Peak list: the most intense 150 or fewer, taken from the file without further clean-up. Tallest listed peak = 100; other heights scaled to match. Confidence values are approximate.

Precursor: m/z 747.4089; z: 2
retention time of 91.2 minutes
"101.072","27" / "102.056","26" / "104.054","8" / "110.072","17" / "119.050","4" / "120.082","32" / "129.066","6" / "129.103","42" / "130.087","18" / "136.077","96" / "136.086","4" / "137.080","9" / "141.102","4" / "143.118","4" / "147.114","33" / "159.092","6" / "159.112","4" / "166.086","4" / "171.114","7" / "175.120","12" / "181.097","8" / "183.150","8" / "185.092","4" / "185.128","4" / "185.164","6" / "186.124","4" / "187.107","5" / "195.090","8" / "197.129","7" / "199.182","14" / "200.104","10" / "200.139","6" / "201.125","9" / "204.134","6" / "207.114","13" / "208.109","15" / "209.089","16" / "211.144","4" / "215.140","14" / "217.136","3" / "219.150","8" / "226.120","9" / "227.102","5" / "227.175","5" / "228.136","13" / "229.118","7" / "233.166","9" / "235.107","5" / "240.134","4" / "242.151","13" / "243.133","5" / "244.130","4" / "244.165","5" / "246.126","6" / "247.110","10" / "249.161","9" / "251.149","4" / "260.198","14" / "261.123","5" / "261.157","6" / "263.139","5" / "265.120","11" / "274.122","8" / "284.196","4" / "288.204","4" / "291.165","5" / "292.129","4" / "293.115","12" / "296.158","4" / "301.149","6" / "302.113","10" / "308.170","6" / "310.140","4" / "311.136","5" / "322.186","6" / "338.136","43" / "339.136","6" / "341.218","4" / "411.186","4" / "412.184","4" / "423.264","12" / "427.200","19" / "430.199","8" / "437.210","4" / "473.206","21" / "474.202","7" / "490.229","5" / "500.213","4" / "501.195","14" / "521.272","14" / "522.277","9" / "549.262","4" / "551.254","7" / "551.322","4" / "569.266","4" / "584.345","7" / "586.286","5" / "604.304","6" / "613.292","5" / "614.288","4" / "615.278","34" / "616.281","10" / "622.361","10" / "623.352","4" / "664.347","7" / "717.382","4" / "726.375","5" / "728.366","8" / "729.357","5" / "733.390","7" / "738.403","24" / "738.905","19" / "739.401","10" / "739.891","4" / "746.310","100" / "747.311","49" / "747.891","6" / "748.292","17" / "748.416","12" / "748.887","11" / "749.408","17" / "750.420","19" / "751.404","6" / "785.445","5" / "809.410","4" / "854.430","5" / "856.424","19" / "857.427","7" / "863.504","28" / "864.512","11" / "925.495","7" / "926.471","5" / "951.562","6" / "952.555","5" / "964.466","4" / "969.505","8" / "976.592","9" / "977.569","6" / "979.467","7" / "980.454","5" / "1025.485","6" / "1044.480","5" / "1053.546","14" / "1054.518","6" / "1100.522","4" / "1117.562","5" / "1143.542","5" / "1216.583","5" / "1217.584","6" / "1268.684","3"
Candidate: QPEYIIQAQYLK [secure, 99%]
Theoretical neutral mass: 1492.7926 Da
Mass error: +7.1 ppm
Intensity explained: 35%
Bonds covered: 9 of 11
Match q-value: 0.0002
Species: Candida albicans
Annotation: 147.114 y1, 260.198 y2, 423.264 y3, 551.322 y4, 622.361 y5, 750.420 y6, 863.504 y7, 976.592 y8, 1268.684 y10, 226.120 b2, 129.103 y1-H2O, 130.087 y1-NH3, 733.390 y6-NH3, 208.109 b2-H2O, 338.136 b3-NH3, 500.213 b4-H2O, 501.195 b4-NH3, 925.495 b8-H2O, 926.471 b8-NH3, 1053.546 b9-H2O, 1054.518 b9-NH3, 1217.584 b10-NH3, 101.072 a1, 738.403 p-H2O²⁺, 102.056 Imm-E, 136.077 Imm-Y, 137.080 Imm-Y+i, 339.136 b3-NH3+i, 738.905 p-H2O²⁺+i, 739.401 p-H2O²⁺+2i, 864.512 y7+i

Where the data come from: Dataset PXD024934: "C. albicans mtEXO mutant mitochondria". Sampled organism(s): Candida albicans. Conditions of this sample: material: isolated mitochondria; extract: FASP trypsin digest. Cleavage enzyme: trypsin. Instrument: LTQ Orbitrap Elite, HCD.